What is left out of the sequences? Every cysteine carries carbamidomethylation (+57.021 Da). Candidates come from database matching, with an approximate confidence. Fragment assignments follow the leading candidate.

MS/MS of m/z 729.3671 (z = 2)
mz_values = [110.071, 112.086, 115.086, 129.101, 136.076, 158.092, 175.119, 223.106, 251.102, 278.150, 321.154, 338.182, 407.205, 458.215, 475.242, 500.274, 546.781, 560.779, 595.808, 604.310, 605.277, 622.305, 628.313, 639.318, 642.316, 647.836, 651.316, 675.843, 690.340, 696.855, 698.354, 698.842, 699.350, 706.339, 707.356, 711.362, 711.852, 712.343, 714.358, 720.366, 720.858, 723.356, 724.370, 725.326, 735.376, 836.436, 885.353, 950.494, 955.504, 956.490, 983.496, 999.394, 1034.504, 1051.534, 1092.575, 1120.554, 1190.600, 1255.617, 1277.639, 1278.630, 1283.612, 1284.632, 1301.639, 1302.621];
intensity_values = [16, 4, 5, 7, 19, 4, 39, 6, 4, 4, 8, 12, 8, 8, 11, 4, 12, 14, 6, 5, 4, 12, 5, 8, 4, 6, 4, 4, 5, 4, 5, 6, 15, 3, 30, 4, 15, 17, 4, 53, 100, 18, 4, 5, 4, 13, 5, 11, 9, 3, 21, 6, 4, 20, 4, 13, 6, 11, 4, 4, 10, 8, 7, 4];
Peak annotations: 175.119 (y1 +R) | 338.182 (y2 +Y) | 475.242 (y3 +H) | 723.356 (y5 +TF) | 950.494 (y7 +NL) | 1051.534 (y8 +T) | 647.836 (y10^2 +SR) | 251.102 (b2 +YS) | 407.205 (b3 +R) | 735.376 (b6 +TNL) | 983.496 (b8 +TF) | 1120.554 (b9 +H) | 560.779 (b9^2) | 1283.612 (b10 +Y) | 642.316 (b10^2) | 158.092 (y1-NH3) | 321.154 (y2-NH3) | 458.215 (y3-NH3) | 706.339 (y5-NH3) | 1034.504 (y8-NH3) | 1190.600 (y9-NH3) | 595.808 (y9-NH3^2) | 1277.639 (y10-NH3) | 639.318 (y10-NH3^2) | 223.106 (a2) | 955.504 (a8) | 1255.617 (a10) | 720.366 (parent-H2O^2) | 720.858 (parent-NH3^2) | 110.071 (imm. H) | 112.086 (imm. R-NH3) | 136.076 (imm. Y)
Proposed peptide: YSRTNLTFHYR (firm, 99%)
Mods: none; Molecular formula: C66H96N20O18; Calculated monoisotopic mass: 1456.7211 Da; Precursor mass error: -1.0 ppm; Matched intensity: 67%; Bonds covered: 8 of 10; Order not shown by the fragments: N5-L6, T7-F8

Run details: Conditions of this sample: run type: standard. The data were collected using HCD fragmentation. Material: synthetic peptides.